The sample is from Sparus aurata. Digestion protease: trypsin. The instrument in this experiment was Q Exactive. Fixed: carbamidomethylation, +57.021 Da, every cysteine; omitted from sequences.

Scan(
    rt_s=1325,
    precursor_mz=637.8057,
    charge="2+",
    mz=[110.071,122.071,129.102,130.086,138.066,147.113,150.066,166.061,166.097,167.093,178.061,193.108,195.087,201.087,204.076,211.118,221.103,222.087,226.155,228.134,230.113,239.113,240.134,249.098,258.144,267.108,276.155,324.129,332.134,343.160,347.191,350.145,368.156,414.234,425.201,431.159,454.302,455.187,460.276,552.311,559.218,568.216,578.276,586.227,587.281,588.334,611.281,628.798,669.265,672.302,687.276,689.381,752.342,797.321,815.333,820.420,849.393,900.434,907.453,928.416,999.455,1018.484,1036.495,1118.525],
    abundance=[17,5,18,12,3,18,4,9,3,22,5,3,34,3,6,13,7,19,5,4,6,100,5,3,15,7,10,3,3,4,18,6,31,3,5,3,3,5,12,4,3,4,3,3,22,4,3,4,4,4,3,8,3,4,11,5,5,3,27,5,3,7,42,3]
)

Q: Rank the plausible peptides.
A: THESMTQLAEK (99%)

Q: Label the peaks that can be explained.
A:
147.113  y(1)
276.155  y(2)
347.191  y(3)
460.276  y(4)
588.334  y(5)
689.381  y(6)
820.420  y(7)
907.453  y(8)
1036.495  y(9)
587.281  y(10)²⁺
239.113  b(2)
368.156  b(3)
455.187  b(4)
586.227  b(5)
687.276  b(6)
815.333  b(7)
928.416  b(8)
999.455  b(9)
129.102  y(1)-H2O
130.086  y(1)-NH3
258.144  y(2)-H2O
1018.484  y(9)-H2O
578.276  y(10)-H2O²⁺
221.103  b(2)-H2O
350.145  b(3)-H2O
568.216  b(5)-H2O
669.265  b(6)-H2O
797.321  b(7)-H2O
211.118  a(2)
628.798  precursor-H2O²⁺
201.087  internal-AE
230.113  internal-TQ
249.098  internal-HE-H2O
267.108  internal-HE
414.234  internal-TQLA
110.071  Imm-H
Looks chimeric with: LNDVAGPKPTAPSSQSESK, 3+, precursor 638.33. Ions: b(2) 228.134, b(3) 343.160, y(7) 752.342, y(8) 849.393, y(11) 1118.525